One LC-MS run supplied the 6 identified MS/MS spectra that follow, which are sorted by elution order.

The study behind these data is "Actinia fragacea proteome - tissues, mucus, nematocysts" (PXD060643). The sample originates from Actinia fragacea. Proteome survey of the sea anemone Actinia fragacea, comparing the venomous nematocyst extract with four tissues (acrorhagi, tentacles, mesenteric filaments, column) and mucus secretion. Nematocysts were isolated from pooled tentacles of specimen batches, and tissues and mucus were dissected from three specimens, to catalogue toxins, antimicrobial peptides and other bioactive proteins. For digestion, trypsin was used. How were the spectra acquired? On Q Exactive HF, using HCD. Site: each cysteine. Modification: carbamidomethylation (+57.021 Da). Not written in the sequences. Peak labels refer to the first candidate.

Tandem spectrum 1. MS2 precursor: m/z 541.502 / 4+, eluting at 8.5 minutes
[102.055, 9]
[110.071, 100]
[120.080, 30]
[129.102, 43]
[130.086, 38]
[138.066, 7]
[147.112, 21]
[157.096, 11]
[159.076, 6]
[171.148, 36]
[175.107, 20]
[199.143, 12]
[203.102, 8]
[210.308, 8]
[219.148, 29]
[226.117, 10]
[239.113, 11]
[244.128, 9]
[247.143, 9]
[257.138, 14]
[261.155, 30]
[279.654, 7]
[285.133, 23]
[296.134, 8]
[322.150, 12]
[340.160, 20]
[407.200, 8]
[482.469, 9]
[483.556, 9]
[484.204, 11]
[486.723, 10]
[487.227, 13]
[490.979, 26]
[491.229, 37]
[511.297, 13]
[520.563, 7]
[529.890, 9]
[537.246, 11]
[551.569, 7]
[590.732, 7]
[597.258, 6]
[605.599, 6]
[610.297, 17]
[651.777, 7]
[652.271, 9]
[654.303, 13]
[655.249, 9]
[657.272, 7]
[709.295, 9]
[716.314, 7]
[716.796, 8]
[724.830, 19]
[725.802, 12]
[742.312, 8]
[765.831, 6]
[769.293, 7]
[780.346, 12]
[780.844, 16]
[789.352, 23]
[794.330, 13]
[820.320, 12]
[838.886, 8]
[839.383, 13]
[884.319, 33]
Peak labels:
147.112: y1
261.155: y2
511.297: y4
610.297: y10 2+
407.200: y10 3+
724.830: y13 2+
483.556: y13 3+
789.352: y14 2+
838.886: y15 2+
654.303: y17 3+
490.979: y17 4+
203.102: b2
340.160: b3
487.227: b4
551.569: b15 3+
597.258: b16 3+
129.102: y1-H2O
130.086: y1-NH3
244.128: y2-NH3
716.314: y13-NH3 2+
780.346: y14-H2O 2+
780.844: y14-NH3 2+
322.150: b3-H2O
175.107: a2
537.246: precursor-NH3 4+
219.148: FV-CO internal
239.113: TH internal
247.143: FV internal
257.138: HF-CO internal
285.133: HF internal
102.055: Imm-E
110.071: Imm-H
120.080: Imm-F
491.229: y17 4+ isotope
839.383: y15 2+ isotope
Likeliest peptide: TTHFVEGGDHGNREDHINK (0.99)

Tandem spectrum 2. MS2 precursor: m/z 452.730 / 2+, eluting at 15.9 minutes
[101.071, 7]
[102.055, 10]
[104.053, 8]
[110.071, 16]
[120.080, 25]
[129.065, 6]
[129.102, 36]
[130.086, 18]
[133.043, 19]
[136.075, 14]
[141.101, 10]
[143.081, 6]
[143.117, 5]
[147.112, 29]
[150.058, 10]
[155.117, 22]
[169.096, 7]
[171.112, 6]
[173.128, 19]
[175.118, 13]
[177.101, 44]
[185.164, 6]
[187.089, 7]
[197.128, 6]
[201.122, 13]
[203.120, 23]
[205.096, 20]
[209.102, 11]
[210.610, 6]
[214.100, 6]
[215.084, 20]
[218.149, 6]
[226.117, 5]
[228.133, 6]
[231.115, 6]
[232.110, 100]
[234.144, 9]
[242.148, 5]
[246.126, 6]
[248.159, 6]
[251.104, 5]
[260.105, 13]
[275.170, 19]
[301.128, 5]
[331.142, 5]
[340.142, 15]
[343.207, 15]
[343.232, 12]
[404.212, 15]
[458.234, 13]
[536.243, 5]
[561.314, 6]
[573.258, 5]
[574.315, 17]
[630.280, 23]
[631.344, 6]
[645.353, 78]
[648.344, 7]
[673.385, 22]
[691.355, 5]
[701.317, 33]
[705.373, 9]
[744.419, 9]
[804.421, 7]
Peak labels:
147.112: y1
218.149: y2
275.170: y3
404.212: y4
574.315: y6
645.353: y7
744.419: y8
260.105: b2
331.142: b3
129.102: y1-H2O
130.086: y1-NH3
201.122: y2-NH3
133.043: a1
232.110: a2
228.133: VAG internal
242.148: AGL internal
102.055: Imm-E
Likeliest peptide: CVAGLEGAK (0.99)

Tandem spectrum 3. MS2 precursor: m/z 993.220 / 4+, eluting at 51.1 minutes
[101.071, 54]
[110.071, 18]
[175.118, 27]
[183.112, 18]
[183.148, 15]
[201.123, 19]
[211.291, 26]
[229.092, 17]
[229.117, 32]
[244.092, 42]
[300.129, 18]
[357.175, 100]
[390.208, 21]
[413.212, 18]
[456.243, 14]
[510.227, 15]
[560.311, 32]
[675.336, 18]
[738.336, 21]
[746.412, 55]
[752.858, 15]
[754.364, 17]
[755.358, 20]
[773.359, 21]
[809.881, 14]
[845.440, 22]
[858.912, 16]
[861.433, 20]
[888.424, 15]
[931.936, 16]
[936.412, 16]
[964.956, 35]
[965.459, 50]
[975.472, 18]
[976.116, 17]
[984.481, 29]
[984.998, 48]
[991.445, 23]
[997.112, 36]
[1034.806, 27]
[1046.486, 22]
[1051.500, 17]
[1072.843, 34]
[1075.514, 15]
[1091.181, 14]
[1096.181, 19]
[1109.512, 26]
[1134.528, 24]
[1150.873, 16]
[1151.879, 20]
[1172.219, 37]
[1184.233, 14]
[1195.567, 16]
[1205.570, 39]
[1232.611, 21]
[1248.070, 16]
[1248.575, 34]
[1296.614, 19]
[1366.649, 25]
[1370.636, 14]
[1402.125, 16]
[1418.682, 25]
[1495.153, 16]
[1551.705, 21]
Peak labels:
175.118: y1
861.433: y8
1109.512: y10
1366.649: y13
858.912: y16 2+
964.956: y18 2+
1046.486: y19 2+
1248.070: y23 2+
1402.125: y26 2+
1495.153: y27 2+
997.112: y27 3+
1551.705: y28 2+
1034.806: y28 3+
1096.181: y30 3+
1172.219: y32 3+
229.117: b2
357.175: b3
456.243: b4
755.358: b7
991.445: y9-NH3
1195.567: y22-H2O 2+
738.336: b7-NH3
773.359: b14-NH3 2+
201.123: a2
300.129: NNA internal
413.212: NNAI internal
101.071: Imm-Q
110.071: Imm-H
965.459: y18 2+ isotope
1248.575: y23 2+ isotope
Likeliest peptide: IDQVNNAIIWGNHSSTQYPDVNHGTVTM(+15.99)NGSEVSIR (0.90)

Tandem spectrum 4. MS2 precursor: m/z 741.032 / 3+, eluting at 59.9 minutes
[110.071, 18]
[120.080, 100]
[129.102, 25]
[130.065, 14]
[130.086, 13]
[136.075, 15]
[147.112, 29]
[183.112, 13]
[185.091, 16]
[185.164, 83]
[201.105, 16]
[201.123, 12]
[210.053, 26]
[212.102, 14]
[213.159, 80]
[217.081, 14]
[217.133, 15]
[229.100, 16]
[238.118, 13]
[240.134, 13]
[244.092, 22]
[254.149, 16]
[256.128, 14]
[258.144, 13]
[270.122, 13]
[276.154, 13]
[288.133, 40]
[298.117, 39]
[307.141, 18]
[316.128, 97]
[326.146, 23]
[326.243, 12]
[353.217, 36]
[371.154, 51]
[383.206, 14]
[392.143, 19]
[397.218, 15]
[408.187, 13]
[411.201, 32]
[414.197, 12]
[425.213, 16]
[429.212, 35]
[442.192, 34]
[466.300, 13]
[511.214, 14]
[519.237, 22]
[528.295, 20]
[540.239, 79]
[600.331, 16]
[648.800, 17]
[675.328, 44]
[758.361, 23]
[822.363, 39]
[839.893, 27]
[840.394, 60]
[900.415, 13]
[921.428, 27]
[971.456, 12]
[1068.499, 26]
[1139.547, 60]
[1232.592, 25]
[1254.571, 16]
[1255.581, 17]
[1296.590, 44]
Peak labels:
147.112: y1
276.154: y2
519.237: y4
675.328: y6
822.363: y7
921.428: y8
1068.499: y9
1296.590: y11
648.800: y11 2+
213.159: b2
326.243: b3
129.102: y1-H2O
130.086: y1-NH3
258.144: y2-H2O
758.361: y7-CH4SO
1232.592: y11-CH4SO
466.300: b5-H2O
185.164: a2
238.118: SAP-H2O internal
256.128: SAP internal
371.154: PSAD internal
442.192: PSADA internal
120.080: Imm-F
Likeliest peptide: VIISAPSADAPMFVM(+15.99)GVNEEK (0.99)

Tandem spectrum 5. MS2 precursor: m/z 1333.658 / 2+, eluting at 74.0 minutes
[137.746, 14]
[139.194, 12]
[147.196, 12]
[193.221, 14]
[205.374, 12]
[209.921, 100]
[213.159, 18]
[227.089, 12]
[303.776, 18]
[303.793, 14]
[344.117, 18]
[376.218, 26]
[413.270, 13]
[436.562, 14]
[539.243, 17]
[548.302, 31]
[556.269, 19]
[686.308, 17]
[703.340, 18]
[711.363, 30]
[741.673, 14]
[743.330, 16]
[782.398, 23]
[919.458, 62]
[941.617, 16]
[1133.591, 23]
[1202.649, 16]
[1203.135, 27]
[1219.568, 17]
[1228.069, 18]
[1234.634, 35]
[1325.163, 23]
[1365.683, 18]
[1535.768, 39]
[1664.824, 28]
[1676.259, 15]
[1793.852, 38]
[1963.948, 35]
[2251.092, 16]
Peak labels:
376.218: y3
548.302: y5
711.363: y6
782.398: y7
919.458: y8
1133.591: y10
1234.634: y11
1365.683: y12
1535.768: y14
1664.824: y15
1793.852: y16
1963.948: y18
213.159: b2
556.269: b5
703.340: b6
539.243: b5-NH3
686.308: b6-NH3
743.330: b7-NH3
344.117: NDN internal
Likeliest peptide: VINDNFGIEEGLMTTIHAYTATQK (0.99)

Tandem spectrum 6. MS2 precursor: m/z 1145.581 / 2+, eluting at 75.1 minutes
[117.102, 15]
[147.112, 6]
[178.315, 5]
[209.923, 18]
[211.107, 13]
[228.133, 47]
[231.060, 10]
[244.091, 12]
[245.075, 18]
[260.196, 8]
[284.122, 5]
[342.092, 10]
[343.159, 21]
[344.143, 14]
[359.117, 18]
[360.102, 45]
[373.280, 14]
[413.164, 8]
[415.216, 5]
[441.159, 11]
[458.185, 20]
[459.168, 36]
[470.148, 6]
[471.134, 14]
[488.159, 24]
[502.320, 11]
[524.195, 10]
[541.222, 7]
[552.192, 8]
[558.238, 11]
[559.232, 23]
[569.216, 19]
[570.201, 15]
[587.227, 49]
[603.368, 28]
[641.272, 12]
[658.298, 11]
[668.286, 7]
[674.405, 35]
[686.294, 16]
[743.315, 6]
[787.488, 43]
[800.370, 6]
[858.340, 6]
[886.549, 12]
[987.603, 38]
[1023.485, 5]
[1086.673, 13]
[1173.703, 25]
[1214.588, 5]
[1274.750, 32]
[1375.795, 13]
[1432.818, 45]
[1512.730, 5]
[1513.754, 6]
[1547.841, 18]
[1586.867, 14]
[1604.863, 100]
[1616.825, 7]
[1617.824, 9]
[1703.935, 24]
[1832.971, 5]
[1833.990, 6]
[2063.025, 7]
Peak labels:
147.112: y1
260.196: y2
373.280: y3
502.320: y4
603.368: y5
674.405: y6
787.488: y7
886.549: y8
987.603: y9
1086.673: y10
1173.703: y11
1274.750: y12
1375.795: y13
1432.818: y14
1547.841: y15
1604.863: y16
1703.935: y17
1832.971: y18
2063.025: y20
228.133: b2
343.159: b3
458.185: b4
587.227: b5
686.294: b6
743.315: b7
858.340: b8
1586.867: y16-H2O
211.107: b2-NH3
441.159: b4-NH3
569.216: b5-H2O
570.201: b5-NH3
668.286: b6-H2O
559.232: a5
658.298: a6
231.060: DD internal
244.091: QD internal
245.075: DE internal
342.092: DDE-H2O internal
344.143: DEV internal
359.117: QDD internal
360.102: DDE internal
415.216: LATE internal
459.168: DDEV internal
488.159: QDDE internal
1833.990: y18 isotope
Likeliest peptide: VQDDEVGDGTTSVTVLATELLK (0.99)